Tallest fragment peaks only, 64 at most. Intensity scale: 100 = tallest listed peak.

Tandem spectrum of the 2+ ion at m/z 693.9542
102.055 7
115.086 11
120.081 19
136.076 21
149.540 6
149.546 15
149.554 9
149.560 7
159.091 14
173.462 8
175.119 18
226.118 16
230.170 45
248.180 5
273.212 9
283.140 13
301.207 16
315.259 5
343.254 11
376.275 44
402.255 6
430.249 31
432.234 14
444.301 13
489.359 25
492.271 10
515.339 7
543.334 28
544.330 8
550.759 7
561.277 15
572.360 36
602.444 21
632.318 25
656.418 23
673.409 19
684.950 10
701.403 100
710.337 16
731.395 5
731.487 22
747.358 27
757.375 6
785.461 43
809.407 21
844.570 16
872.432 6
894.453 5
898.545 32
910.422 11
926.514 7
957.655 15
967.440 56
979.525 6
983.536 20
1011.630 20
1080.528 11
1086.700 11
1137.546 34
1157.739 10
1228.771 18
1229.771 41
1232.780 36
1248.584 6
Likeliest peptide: (tmt)-AELLEIIK(tmt), probability 0.99
Elemental formula: C59[13C]8H117N11[15N]2O17
Bond coverage: 7 of 7
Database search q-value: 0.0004
From protein: Putative pre-mRNA-splicing factor ATP-dependent RNA helicase DHX32 (DHX32, Q7L7V1)
Residues: 589-596
Residues the ladder does not order: none
What each peak is: 230.170: tag ion | 376.275: y(1) | 785.461: b(5) | 898.545: b(6) | 430.249: b(2) | 543.334: b(3) | 489.359: y(2) | 656.418: b(4) | 731.487: y(4) | 602.444: y(3) | 1011.630: b(7) | 301.207: b(1) | 844.570: y(5) | 957.655: y(6) | 1086.700: y(7) | 684.950: precursor-H2O²⁺ | 273.212: a(1) | 102.055: Imm-E | 515.339: a(3) | 402.255: a(2)

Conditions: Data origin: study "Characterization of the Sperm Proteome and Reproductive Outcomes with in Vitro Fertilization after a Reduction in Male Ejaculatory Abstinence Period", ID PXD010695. This one is from Homo sapiens. Recorded for this sample: material: sperm from semen; clinical group: normal. The enzyme used for digestion was trypsin. Precursors were fragmented using HCD; instrument: Orbitrap Fusion.